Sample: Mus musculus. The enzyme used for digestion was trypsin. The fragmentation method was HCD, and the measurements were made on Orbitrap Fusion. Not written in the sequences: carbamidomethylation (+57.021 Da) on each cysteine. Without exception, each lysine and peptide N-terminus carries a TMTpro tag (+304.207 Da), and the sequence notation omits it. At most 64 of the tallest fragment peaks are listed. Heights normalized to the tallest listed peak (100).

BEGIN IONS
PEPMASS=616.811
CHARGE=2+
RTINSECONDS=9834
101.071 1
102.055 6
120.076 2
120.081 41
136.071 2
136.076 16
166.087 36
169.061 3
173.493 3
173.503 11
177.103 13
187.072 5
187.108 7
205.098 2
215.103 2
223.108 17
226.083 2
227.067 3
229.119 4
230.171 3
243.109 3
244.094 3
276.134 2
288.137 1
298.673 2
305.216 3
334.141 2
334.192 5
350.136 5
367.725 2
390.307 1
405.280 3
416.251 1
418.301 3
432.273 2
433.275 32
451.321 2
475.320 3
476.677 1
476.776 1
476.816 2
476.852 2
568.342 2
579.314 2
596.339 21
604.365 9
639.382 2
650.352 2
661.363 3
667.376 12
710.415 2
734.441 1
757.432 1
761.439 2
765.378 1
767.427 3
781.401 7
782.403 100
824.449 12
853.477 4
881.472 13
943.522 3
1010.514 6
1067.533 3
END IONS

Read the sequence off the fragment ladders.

Precursor neutral mass is 1231.607 Da (m/z 616.811, charge state 2+).

b series, reading in from the N-terminus, initial value a proton (1.007):
b1 433.275: +432.268 = Q with the terminal +304.21
b2 596.339: +163.064 = Y
b3 667.376: +71.037 = A
b4 782.403: +115.027 = D
b5 881.472: +99.069 = V
b6 1010.514: +129.042 = E
b7 1067.533: +57.019 = G
Subtracting water and the last b ion from MH+: 147.07 = F

Calculated mass 1231.605 Da; matched peptide QYADVEGF.

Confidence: firm, 99%
Fragment ions:
ion	m/z
b4	782.403
F immonium	120.081
y1	166.087
b1	433.275
b2	596.339
y2	223.108
Y immonium	136.076
b5	881.472
b3	667.376
internal DV-CO	187.108
E immonium	102.055
b6	1010.514
internal YAD	350.136
internal AD	187.072
a5	853.477
internal VE	229.119
a1	405.280
intact tag	305.216
b7	1067.533
y2-H2O	205.098
internal DV	215.103
y3-H2O	334.141
a2	568.342
b2-NH3	579.314
b3-NH3	650.352
a3	639.382
b4-NH3	765.378
Q immonium	101.071